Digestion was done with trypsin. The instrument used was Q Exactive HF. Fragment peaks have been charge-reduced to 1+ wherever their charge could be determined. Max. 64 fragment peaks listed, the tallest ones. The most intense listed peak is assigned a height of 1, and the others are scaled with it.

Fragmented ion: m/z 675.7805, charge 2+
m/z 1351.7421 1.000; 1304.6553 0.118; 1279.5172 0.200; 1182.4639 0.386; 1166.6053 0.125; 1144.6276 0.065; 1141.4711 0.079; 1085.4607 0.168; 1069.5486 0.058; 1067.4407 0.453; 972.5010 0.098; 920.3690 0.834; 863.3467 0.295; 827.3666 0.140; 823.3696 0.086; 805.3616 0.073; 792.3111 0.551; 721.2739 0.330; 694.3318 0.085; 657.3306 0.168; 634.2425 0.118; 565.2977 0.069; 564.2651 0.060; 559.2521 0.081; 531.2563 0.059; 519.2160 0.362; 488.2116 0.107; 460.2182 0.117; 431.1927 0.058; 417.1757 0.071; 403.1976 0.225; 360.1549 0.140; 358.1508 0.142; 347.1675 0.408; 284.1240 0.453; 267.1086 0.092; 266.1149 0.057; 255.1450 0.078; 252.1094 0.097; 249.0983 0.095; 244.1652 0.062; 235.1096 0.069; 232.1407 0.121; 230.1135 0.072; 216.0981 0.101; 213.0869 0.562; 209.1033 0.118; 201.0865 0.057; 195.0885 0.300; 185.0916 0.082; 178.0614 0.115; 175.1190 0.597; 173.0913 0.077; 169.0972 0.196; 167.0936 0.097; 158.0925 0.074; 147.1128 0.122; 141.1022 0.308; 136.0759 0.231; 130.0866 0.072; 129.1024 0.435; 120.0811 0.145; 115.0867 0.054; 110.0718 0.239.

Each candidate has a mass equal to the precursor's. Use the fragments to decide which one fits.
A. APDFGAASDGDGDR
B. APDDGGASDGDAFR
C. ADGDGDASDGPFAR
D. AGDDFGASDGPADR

APDFGAASDGDGDR, candidate A. Compare the matched b and y ions: 16 for A, 6 for B, 2 for C and 4 for D.

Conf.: high, 99%
Matched peaks: [(120.0811, "imm. F"), (141.1022, "a2"), (158.0925, "y1-NH3"), (169.0972, "b2"), (175.1190, "y1"), (185.0916, "PD-CO internal"), (213.0869, "PD internal"), (230.1135, "AAS internal"), (266.1149, "b3-H2O"), (284.1240, "b3"), (347.1675, "y3"), (360.1549, "PDF internal"), (403.1976, "a4"), (417.1757, "PDFG internal"), (431.1927, "b4"), (460.2182, "a5"), (488.2116, "b5"), (519.2160, "y5"), (531.2563, "a6"), (559.2521, "b6"), (634.2425, "y6"), (721.2739, "y7"), (792.3111, "y8"), (863.3467, "y9"), (920.3690, "y10"), (1067.4407, "y11"), (1182.4639, "y12"), (1279.5172, "y13")]